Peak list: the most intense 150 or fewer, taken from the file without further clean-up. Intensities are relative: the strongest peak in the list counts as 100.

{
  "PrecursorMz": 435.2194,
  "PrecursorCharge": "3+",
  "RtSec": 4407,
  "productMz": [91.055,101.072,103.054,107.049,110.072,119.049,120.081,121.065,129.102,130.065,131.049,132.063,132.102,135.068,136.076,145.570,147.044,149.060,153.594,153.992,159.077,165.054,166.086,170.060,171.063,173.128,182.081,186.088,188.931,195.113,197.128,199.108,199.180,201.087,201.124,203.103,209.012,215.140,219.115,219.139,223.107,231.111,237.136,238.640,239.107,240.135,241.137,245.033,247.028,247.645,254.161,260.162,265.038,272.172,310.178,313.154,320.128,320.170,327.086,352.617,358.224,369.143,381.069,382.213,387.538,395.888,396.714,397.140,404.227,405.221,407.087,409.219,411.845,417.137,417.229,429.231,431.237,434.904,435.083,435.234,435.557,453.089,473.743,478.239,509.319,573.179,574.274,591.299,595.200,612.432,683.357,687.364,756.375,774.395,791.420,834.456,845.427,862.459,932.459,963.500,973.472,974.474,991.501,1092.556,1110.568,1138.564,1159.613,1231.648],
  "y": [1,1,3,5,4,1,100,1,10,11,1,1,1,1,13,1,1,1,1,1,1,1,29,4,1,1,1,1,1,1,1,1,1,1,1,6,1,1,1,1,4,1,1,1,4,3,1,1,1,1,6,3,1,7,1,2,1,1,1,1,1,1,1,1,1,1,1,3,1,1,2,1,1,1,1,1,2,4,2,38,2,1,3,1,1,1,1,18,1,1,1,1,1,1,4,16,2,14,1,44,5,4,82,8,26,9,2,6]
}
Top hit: RYRDISAEFF, probability 99%
Formula: C60H86N16O17 | Mass error: +0.5 ppm | Share of listed intensity explained: 65% | Bonds covered: 8 of 9 | From protein: E3 ubiquitin-protein ligase Topors (TOPORS, Q9NS56) | Order taken from the database: I5-S6
Peak identities:
166.086: y1
313.154: y2
574.274: y9^2
320.170: b2
238.640: b3^2
591.299: b4
791.420: b6
862.459: b7
991.501: b8
1138.564: b9
687.364: b5-NH3
774.395: b6-NH3
845.427: b7-NH3
834.456: a7
963.500: a8
1110.568: a9
159.077: int SA
173.128: int IS-CO
201.087: int AE
201.124: int IS
120.081: imm F
136.076: imm Y

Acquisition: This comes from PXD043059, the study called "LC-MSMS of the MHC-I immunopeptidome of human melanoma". Taxon: Homo sapiens. Conditions of this sample: extract: MHC class I immunoprecipitated peptides. Protease treatment was omitted before the peptides were measured. Spectra from orbitrap.